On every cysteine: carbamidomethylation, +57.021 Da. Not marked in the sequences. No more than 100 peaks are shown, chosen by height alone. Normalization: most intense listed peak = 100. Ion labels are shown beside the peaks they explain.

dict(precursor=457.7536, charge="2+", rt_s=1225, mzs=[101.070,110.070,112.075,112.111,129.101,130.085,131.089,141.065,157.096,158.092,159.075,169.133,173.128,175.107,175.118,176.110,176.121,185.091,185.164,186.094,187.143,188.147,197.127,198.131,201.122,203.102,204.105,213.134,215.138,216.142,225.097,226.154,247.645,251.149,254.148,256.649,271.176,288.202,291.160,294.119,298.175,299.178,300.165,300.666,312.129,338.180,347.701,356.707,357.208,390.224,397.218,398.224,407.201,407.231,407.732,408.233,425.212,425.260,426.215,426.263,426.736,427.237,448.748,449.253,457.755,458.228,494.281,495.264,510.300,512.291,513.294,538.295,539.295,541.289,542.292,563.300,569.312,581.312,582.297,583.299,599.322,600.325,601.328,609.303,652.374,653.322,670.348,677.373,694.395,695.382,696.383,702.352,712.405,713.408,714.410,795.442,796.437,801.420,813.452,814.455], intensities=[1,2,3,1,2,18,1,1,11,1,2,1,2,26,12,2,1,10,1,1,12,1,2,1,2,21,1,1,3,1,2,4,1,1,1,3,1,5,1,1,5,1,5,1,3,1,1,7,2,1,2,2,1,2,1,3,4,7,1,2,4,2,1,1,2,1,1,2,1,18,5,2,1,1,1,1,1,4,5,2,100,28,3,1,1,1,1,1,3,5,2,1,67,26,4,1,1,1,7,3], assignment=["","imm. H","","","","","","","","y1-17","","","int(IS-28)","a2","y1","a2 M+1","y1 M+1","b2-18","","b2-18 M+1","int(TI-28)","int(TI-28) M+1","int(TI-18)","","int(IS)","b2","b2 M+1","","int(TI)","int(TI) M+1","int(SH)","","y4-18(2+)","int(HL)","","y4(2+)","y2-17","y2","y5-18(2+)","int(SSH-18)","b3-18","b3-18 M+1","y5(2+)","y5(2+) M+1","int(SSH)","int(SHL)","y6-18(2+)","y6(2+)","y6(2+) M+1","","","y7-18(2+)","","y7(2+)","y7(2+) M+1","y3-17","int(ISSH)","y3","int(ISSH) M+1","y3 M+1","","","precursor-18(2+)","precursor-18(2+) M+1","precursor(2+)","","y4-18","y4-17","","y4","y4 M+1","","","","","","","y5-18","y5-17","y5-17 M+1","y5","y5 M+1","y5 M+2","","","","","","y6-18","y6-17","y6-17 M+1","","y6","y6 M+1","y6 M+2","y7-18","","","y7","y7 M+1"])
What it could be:
- TTISSHLR, secure
Molecular formula: C38H67N13O13
Mass error: -6.0 ppm
Source protein: Hypothetical lipoprotein (Fjoh_1342, A5FK97)
Position in protein: 560-567
Species: Flavobacterium johnsoniae

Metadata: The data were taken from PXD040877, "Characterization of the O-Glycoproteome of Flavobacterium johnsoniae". Organism: Flavobacterium johnsoniae UW101. Sample details: strain: UW101; material: soluble fraction; extract: SDS-PAGE gel bands, trypsin digest. The peptides result from digestion with trypsin. The spectra were recorded on Orbitrap Fusion Lumos.